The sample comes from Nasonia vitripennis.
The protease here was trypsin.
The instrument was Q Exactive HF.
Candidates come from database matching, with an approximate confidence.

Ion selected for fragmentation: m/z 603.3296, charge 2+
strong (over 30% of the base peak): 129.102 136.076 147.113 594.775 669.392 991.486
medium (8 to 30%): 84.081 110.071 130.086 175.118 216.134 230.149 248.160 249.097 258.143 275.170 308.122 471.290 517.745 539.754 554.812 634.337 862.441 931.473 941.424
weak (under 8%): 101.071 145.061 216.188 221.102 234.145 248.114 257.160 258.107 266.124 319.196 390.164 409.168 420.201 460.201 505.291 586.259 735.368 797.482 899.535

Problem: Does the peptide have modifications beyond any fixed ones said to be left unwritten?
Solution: Negative.

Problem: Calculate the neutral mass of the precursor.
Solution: The neutral mass is 1204.645 Da, from (m/z − 1.00728) × 2.

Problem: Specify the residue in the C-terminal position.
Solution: Lysine, K.

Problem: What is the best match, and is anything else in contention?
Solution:
1. SGYTKPTPVQK - 99%

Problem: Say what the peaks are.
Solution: 84.081 is imm K-NH3, 101.071 is imm Q, 129.102 is y1-H2O, 130.086 is y1-NH3, 136.076 is imm Y, 145.061 is b2, 147.113 is y1, 257.160 is y2-H2O, 258.143 is y2-NH3, 275.170 is y2, 308.122 is b3, 409.168 is b4, 471.290 is y4, 669.392 is y6, 735.368 is b7, 797.482 is y7, 931.473 is b9

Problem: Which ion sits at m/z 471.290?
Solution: m/z 471.290 is labelled y4, which refers to the last 4 residues (PVQK), charge 1+.

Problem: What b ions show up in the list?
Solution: b2, b3, b4, b7 and b9.